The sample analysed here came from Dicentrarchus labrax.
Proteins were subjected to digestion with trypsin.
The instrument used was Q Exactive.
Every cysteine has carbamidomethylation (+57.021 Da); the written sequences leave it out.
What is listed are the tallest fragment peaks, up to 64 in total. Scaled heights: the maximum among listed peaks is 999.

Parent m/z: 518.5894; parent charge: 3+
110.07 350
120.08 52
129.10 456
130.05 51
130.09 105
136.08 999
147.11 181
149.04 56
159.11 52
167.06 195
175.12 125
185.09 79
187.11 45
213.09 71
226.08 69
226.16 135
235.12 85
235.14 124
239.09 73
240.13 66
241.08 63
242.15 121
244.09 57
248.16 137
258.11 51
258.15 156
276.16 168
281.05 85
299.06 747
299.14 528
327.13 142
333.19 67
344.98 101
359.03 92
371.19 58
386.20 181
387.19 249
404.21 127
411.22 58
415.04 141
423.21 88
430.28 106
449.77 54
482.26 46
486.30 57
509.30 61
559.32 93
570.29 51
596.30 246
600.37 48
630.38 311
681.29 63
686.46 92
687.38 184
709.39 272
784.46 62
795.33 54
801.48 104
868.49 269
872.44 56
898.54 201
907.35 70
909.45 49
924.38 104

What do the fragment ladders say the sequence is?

Precursor m/z = 518.5894, charge = 3+, neutral mass = 1552.746 Da.

Start at 19.018 (water plus a proton) and follow the y series from the C-terminus:
y1 147.11: +128.09 = K
y2 276.16: +129.05 = E
y3 404.21: +128.05 = Q
y5 630.38: +226.17 = possibly L/I + L/I
From the last y ion to the intact peptide (MH+): 923.37 = a gap, not read here

Take a proton (1.007) as the start and read the b series from the N-terminus:
b 423.21: +422.20 = a gap, not read here
b 681.29: +258.08 = possibly E + E
b 795.33: +114.04 = N
b 924.38: +129.05 = E

Partial sequence: [422.20][258.08]NE[226.17]QEK.

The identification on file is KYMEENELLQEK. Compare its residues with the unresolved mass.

422.20 Da is KYM, whose residues add up to 422.199.
258.08 Da is EE, whose residues add up to 258.085.
226.17 Da is LL, whose residues add up to 226.168.
The whole peptide comes to 1552.744 Da, against 1552.746 measured.

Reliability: 99%
Identified fragments:
y1-H2O	129.10
y1-NH3	130.09
imm. Y	136.08
y1	147.11
y2-H2O	258.15
y2	276.16
int(LQE)	371.19
y3-H2O	386.20
y3-NH3	387.19
y3	404.21
b3	423.21
y5	630.38
b5	681.29
b6	795.33
b7-NH3	907.35
b7	924.38